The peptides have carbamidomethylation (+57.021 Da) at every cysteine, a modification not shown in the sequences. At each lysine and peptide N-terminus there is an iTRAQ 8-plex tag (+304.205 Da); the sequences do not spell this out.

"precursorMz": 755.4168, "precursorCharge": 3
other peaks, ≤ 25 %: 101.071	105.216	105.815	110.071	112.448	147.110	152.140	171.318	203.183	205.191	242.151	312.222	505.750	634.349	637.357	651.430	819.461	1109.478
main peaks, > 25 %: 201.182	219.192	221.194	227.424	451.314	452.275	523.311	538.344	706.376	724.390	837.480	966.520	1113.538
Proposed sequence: FAGGSLEM[Oxidation]LQQMISK
Certainty: leaning
Next best: FAGGSLEMLQQM[Oxidation]ISK (doubtful)
Same sequence; the site is what is uncertain.
Neutral mass: 2263.229 Da
Assigned peaks for the first candidate:
m/z 451.314: y1
m/z 538.344: y2
m/z 651.430: y3
m/z 452.275: b1
m/z 523.311: b2
m/z 637.357: b4
m/z 724.390: b5
m/z 837.480: b6
m/z 966.520: b7
m/z 1113.538: b8
m/z 706.376: b5-H2O
m/z 819.461: b6-H2O
m/z 101.071: Imm-Q

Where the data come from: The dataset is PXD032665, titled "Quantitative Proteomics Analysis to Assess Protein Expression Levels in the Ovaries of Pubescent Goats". Sample: Capra hircus. Sample conditions: strain: Anhui white goat; material: ovary; itraq mix: prepubertal and pubertal ovaries. Protease used: trypsin. For these measurements the instrument was Q Exactive HF.